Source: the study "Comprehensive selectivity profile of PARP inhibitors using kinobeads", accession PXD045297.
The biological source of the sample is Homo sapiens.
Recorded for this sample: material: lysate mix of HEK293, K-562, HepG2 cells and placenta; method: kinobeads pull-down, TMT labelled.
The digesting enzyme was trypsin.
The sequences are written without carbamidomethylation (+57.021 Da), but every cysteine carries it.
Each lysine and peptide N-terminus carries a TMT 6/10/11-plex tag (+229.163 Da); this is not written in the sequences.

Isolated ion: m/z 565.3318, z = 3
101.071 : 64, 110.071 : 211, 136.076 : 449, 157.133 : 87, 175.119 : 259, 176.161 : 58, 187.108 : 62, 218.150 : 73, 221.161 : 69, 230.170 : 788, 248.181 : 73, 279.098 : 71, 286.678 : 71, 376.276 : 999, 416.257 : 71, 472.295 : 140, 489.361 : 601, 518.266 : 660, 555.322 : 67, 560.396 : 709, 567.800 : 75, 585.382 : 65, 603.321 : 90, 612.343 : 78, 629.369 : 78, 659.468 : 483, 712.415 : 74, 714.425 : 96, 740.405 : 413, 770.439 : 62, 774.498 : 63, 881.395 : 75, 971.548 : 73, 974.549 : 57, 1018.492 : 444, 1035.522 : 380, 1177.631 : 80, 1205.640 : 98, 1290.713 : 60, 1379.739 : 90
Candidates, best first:
- WRGQYDVAIK (99%)
Formula: C73[13C]8H126N18[15N]2O19
Matched intensity: 80%
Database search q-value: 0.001
Source protein: Tyrosine-protein kinase BTK (BTK, Q06187)
Location: 421-430
Organism: Homo sapiens
Observed mass: 1692.974 Da
Stretches of unproven order: Q4-Y5
Peak labels: {"y1": 376.276, "tag ion": 230.170, "y3": 560.396, "b6++": 518.266, "y2": 489.361, "y4": 659.468, "immonium Y": 136.076, "b6-NH3": 1018.492, "b4-NH3": 740.405, "b6": 1035.522, "b8": 1205.640, "b8++": 603.321, "a8": 1177.631, "b3": 629.369, "b3-NH3": 612.343, "b7++": 567.800, "b1": 416.257, "internal-YD": 279.098, "b2++": 286.678, "b2-NH3": 555.322, "immonium Q": 101.071, "y5": 774.498}